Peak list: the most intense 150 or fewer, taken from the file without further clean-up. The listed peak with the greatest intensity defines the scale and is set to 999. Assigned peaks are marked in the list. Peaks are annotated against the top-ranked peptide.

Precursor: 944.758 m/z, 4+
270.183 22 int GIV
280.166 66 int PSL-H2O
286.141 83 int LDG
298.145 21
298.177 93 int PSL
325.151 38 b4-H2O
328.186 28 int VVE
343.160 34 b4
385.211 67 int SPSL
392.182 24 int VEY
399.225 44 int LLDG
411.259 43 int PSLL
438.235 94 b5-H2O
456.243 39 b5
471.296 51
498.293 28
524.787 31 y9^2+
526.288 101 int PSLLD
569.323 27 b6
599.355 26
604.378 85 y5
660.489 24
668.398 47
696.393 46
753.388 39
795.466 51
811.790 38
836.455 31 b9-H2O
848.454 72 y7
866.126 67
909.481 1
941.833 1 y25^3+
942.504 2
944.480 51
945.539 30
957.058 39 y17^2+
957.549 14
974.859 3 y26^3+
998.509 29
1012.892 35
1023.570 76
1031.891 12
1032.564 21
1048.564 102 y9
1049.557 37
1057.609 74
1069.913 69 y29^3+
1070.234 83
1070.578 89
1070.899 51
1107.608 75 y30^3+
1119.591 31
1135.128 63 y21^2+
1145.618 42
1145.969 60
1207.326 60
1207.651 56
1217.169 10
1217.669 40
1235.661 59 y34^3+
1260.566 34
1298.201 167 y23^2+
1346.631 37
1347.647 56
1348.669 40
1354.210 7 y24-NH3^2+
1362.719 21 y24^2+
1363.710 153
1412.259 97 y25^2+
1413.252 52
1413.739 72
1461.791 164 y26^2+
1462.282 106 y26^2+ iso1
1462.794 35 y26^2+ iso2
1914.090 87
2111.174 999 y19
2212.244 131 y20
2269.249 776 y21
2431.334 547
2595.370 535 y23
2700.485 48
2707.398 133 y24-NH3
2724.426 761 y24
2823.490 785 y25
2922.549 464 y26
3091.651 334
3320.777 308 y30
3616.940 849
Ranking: {"ASPSLLDGIVVEYYGTPTPLRQLASVTVEDSRTLK": "90%"}
Mods: none | Chemical formula: C168H275N43O55 | Backbone bonds with an ion: 15 of 34 | Precursor neutral mass: 3775.003 Da | Residues the ladder does not order: S2-S4, D7-I9, P17-T18, P19-V26, T27-V28, E29-D30, S31-K35

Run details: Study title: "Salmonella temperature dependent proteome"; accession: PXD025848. Taxonomy: Salmonella enterica subsp. enterica serovar Typhimurium str. 14028S. Recorded for this sample: strain: 14028s (NCTC 12023); genotype: wild type; material: whole cell lysate; treatment: growth temperature 20 °C; medium: LB medium. Digestion enzyme: trypsin. Tandem mass spectra were obtained on Q Exactive.